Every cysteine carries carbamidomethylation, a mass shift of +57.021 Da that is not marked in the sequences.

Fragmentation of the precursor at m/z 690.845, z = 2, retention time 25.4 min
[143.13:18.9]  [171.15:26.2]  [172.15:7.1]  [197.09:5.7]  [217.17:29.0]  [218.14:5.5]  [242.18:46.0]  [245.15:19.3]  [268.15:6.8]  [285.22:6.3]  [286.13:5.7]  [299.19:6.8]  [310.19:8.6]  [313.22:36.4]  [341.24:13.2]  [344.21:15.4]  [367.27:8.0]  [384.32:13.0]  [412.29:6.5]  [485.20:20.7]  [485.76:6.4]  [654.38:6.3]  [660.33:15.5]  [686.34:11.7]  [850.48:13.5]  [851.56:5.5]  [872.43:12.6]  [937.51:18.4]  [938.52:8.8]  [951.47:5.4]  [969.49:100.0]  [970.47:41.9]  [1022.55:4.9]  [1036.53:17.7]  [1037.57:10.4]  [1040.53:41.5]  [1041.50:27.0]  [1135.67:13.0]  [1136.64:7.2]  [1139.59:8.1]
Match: GLAVAPGEGFGDYK
Estimated probability: 0.99
Could also be: none close
PTMs: none | Formula: C63H93N15O20 | Calculated monoisotopic mass: 1379.6721 Da | Share of listed intensity explained: 65% | Bonds covered: 7 of 13 | From protein: Aminotransferase (Nmar_0546, A9A229) | Species: Nitrosopumilus maritimus | Observed mass: 1379.675 Da | Residues whose order the peaks leave open: G1-L2, G7-E8, G9-D12, Y13-K14
Ions assigned:
[143.13:18.9](a2)  [171.15:26.2](b2)  [172.15:7.1](?)  [197.09:5.7](?)  [217.17:29.0](?)  [218.14:5.5](?)  [242.18:46.0](b3)  [245.15:19.3](?)  [268.15:6.8](?)  [285.22:6.3](?)  [286.13:5.7](?)  [299.19:6.8](?)  [310.19:8.6](y2)  [313.22:36.4](a4)  [341.24:13.2](b4)  [344.21:15.4](?)  [367.27:8.0](?)  [384.32:13.0](a5)  [412.29:6.5](b5)  [485.20:20.7](y9²⁺)  [485.76:6.4](?)  [654.38:6.3](?)  [660.33:15.5](?)  [686.34:11.7](y6)  [850.48:13.5](?)  [851.56:5.5](?)  [872.43:12.6](y8)  [937.51:18.4](?)  [938.52:8.8](?)  [951.47:5.4](y9-H2O)  [969.49:100.0](y9)  [970.47:41.9](y9+i)  [1022.55:4.9](y10-H2O)  [1036.53:17.7](?)  [1037.57:10.4](?)  [1040.53:41.5](y10)  [1041.50:27.0](y10+i)  [1135.67:13.0](?)  [1136.64:7.2](?)  [1139.59:8.1](y11)

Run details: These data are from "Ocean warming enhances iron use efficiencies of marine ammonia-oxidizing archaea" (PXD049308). The sample was taken from Nitrosopumilus maritimus SCM1. Experimental condition: strain: SCM1; material: whole cells; medium: trace metal clean medium with 1 mM ammonia. The digest was prepared with trypsin. Note that the instrument was Orbitrap Fusion. The fragment scans are low resolution (about ±0.5 m/z).